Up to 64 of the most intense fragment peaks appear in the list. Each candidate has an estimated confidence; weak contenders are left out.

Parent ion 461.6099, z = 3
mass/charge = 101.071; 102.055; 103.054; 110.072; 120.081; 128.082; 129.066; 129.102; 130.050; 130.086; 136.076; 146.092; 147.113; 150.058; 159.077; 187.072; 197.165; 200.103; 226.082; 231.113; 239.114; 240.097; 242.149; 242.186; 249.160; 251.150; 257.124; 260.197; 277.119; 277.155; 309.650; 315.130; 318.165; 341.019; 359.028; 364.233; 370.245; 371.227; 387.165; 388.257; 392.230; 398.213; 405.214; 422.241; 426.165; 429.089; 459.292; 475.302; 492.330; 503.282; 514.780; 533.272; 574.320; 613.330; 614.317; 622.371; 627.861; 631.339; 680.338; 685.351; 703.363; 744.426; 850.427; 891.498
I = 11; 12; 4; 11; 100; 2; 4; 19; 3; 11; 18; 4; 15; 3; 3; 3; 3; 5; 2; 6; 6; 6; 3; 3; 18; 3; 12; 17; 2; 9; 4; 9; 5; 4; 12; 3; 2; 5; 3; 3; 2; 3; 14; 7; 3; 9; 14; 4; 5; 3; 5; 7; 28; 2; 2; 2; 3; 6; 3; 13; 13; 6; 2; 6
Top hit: KLIHFLQNELK, probability 0.99
PTMs: none; Chemical formula: C65H107N17O16; Explained intensity: 47%; Bonds covered: 9 of 10; Organism: Helicobacter pylori
Fragment assignments: 147.113 -> y1 +K | 260.197 -> y2 +L | 503.282 -> y4 +NE | 631.339 -> y5 +Q | 744.426 -> y6 +L | 891.498 -> y7 +F | 514.780 -> y8²⁺ +H | 627.861 -> y10²⁺ +LI | 242.186 -> b2 +KL | 492.330 -> b4 +IH | 129.102 -> y1-H2O | 130.086 -> y1-NH3 | 371.227 -> y3-H2O | 613.330 -> y5-H2O | 614.317 -> y5-NH3 | 475.302 -> b4-NH3 | 622.371 -> b5-NH3 | 364.233 -> internal LIH | 101.071 -> Imm-Q | 102.055 -> Imm-E | 110.072 -> Imm-H | 120.081 -> Imm-F
Likely also present: YIQQFEDAQLK [z=3] - 277.155 -> b2 | 388.257 -> y3 | 405.214 -> b3 | 459.292 -> y4 | 533.272 -> b4 | 574.320 -> y5 | 680.338 -> b5 | 703.363 -> y6 | 850.427 -> y7

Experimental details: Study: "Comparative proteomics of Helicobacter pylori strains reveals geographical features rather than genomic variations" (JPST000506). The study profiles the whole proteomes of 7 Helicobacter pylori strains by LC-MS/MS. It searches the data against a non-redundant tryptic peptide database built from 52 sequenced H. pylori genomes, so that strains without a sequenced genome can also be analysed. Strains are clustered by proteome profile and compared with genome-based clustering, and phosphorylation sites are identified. Experimental condition: organism: Helicobacter pylori. The peptides result from digestion with trypsin.